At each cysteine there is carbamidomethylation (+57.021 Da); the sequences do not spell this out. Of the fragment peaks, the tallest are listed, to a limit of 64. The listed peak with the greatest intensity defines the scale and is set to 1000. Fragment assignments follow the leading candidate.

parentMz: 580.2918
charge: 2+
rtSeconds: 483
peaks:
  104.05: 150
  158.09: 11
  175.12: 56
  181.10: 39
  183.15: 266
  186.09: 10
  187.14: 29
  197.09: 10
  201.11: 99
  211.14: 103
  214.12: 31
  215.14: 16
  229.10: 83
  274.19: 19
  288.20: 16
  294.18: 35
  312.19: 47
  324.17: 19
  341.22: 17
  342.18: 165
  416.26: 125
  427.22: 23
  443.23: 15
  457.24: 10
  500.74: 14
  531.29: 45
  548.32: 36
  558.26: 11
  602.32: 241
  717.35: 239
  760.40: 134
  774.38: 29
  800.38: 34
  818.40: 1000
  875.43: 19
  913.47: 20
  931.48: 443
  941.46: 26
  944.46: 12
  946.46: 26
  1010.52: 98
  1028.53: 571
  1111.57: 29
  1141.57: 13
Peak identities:
y1 175.12
y2 288.20
y3 416.26
y4 531.29
y5 602.32
y6 717.35
y7 818.40
y8 931.48
y9 1028.53
b2 229.10
b3 342.18
b4 443.23
b5 558.26
y1-NH3 158.09
y7-H2O 800.38
y8-H2O 913.47
y8-H2O++ 457.24
y9-H2O 1010.52
b3-H2O 324.17
a2 201.11
int. PI-CO 183.15
int. IT-CO 187.14
int. PI 211.14
int. IT 215.14
int. PIT-H2O 294.18
int. PIT 312.19
int. PITD 427.22
M immonium 104.05
Sequences that fit: {"MPITDADQIR": "very strong"}
PTMs: none | Matched intensity: 90% | Observed mass: 1158.569 Da | Order not shown by the fragments: none

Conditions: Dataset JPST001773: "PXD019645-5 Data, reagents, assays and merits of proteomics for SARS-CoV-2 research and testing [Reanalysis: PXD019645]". Cleavage enzyme: trypsin. Acquisition instrument: Orbitrap Fusion Lumos.